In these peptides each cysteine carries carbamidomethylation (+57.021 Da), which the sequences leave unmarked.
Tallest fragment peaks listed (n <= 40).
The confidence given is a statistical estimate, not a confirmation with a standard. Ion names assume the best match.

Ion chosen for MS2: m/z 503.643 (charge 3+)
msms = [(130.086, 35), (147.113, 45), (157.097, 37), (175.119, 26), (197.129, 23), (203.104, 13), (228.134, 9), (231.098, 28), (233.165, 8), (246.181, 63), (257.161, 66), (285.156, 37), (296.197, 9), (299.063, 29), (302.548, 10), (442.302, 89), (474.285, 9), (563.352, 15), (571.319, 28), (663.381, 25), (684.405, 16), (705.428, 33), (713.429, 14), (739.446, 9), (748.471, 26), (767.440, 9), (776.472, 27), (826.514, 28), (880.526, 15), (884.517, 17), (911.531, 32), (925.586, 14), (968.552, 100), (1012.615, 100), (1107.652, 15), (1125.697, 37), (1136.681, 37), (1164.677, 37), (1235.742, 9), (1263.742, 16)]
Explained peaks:
130.086	y1-NH3
147.113	y1
157.097	b2
197.129	PV internal
228.134	GGL internal
246.181	y2
285.156	GGGL internal
296.197	PVV internal
442.302	y4
563.352	y10++
705.428	y14++
713.429	y6
826.514	y7
925.586	y8
1012.615	y9
1125.697	y10
1136.681	a12
1164.677	b12
1235.742	a13
1263.742	b13
Peptide call: VGGGLISVLRDPVVK
Posterior probability: 0.99
Mods: none; Formula: C68H121N19O19; Monoisotopic mass: 1507.9086 Da; Source protein: Uncharacterized protein (KK1_024345, A0A151SGD6); Species: Cajanus cajan; Neutral mass: 1507.907 Da; Residues whose order the peaks leave open: G3-L5, R10-D11

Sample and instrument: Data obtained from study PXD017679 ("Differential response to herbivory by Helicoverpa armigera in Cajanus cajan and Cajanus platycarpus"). The sample analysed here came from Cajanus cajan. Sample details: material: leaf. Digest: trypsin. MS used: Q Exactive HF.